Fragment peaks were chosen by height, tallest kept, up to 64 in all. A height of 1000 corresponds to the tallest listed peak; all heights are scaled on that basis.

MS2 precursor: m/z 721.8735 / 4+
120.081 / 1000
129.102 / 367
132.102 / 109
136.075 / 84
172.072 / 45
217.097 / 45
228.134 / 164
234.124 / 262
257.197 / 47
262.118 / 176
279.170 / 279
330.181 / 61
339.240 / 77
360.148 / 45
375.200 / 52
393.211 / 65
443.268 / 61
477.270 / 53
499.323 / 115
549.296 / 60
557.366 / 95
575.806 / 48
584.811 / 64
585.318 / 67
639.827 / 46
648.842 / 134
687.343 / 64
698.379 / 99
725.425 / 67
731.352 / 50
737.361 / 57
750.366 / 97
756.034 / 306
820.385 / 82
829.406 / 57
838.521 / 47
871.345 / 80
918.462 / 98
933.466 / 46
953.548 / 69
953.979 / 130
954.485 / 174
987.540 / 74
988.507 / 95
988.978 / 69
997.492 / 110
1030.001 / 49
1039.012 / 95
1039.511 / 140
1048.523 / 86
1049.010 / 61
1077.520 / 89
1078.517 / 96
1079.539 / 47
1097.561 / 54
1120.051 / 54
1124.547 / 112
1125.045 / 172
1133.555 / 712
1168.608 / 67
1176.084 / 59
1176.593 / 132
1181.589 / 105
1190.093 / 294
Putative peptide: KKIEPELDGSAQVTSHDASTNGLINFI
Probability correct: 99%
Modifications: none
Molecular formula: C125H202N34O44
Monoisotopic mass: 2883.4614 Da
Protein match: Glucose-6-phosphate isomerase (GPI, P06744)
Position in protein: 523-549
Neutral mass: 2883.465 Da
Ions assigned:
* 120.081 = imm F
* 1133.555 = b22++
* 129.102 = b2++
* 756.034 = b22+++
* 1190.093 = b23++
* 279.170 = y2
* 234.124 = internal-NF-CO
* 262.118 = internal-NF
* 954.485 = b18++ M+1
* 1125.045 = b22-NH3++
* 228.134 = internal-QV
* 1039.511 = b20-NH3++
* 648.842 = b12++
* 953.979 = b18++
* 499.323 = b4
* 1124.547 = b22-H2O++
* 997.492 = b19++
* 132.102 = y1
* 1181.589 = b23-NH3++
* 698.379 = b13++
* 918.462 = b17++
* 1039.012 = b20-H2O++
* 988.978 = b19-NH3++
* 1168.608 = b11
* 585.318 = b11++ M+1
* 725.425 = b6
* 393.211 = y3
* 584.811 = b11++
* 549.296 = b10++
* 477.270 = b8++
* 375.200 = y3-H2O
* 575.806 = b11-H2O++
* 257.197 = b2
* 360.148 = internal-STNG
* 172.072 = internal-NG

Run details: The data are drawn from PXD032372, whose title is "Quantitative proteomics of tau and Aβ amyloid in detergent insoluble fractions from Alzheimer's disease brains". Sample source (organism): Homo sapiens. The sample: material: frontal cortex; clinical group: Alzheimer's disease. enzyme=Lys-N. Acquisition details: instrument Orbitrap Eclipse, fragmentation HCD.